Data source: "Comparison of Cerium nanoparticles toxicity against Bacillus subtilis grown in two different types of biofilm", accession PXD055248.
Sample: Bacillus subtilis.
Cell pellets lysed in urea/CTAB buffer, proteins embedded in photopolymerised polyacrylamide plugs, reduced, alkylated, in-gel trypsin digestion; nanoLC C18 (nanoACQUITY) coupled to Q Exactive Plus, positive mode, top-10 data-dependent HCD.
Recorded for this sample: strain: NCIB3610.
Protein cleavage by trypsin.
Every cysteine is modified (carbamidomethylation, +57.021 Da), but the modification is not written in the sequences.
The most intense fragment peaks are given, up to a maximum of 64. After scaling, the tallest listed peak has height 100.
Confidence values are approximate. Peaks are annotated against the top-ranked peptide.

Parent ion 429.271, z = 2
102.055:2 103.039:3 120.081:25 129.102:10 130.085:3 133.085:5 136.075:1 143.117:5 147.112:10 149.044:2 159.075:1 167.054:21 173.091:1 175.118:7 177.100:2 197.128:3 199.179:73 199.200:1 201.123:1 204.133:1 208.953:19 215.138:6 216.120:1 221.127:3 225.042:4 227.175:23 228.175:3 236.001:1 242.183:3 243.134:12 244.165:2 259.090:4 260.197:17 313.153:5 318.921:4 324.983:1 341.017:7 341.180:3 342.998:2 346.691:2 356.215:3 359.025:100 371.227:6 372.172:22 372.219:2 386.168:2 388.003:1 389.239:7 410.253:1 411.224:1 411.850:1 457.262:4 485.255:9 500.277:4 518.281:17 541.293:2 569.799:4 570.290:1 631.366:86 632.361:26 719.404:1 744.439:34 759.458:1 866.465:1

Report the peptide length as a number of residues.
The peptide has 7 residues.

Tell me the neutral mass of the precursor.
856.527 Da [(m/z − 1.00728) × 2].

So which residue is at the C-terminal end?
K = lysine.

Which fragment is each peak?
147.112 (y1 +K), 260.197 (y2 +I), 389.239 (y3 +E), 518.281 (y4 +E), 631.366 (y5 +L), 227.175 (b2 +IL), 129.102 (y1-H2O), 130.085 (y1-NH3), 371.227 (y3-H2O), 199.179 (a2), 215.138 (internal LE-CO), 243.134 (internal LE), 259.090 (internal EE), 356.215 (internal LLE), 102.055 (imm. E)

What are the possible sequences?
ILLEEIK (98%)

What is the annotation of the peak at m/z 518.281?
Assignment for m/z 518.281: y4, i.e. the last 4 residues (EEIK), charge 1+.